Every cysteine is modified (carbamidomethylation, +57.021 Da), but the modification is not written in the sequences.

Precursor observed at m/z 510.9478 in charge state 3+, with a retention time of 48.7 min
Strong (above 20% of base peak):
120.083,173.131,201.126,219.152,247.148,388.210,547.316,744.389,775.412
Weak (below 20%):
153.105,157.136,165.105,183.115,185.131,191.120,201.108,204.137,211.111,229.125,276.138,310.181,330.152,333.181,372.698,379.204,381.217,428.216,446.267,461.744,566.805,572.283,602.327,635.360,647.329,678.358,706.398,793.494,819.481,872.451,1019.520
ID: EVVAIFQPHTFSR
Match confidence: 0.99
Monoisotopic mass: 1529.7991 Da; Matched intensity: 36%; Bonds covered: 7 of 12; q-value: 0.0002; Source protein: UDP-N-acetylmuramate--L-alanine ligase (murC, A0A1D2KZZ0); Species: Brochothrix thermosphacta; Order not shown by the fragments: E1-V2, H9-R13
Fragment assignments: imm(F) (120.083), a2 (201.126), b2-H2O (211.111), b2 (229.125), b3-H2O (310.181), y6^2 (372.698), b4-H2O (381.217), y7-NH3^2 (428.216), y9^2 (566.805), y10^2 (602.327), y5 (647.329), y6 (744.389), y7 (872.451), y8 (1019.520)
Probably co-isolated: VFPMTLEGK/2 at m/z 511.28, with y2 (204.137), b2 (247.148), y3 (333.181), y4 (446.267), y5 (547.316), y6 (678.358), y7 (775.412)

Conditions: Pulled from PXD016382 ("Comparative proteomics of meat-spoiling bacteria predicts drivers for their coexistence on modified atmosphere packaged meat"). Experimental condition: material: bacterial cells; medium: meat simulation medium; time: exponential growth phase. Digestion of the proteins employed trypsin. Spectra were recorded on Q Exactive HF-X using HCD fragmentation.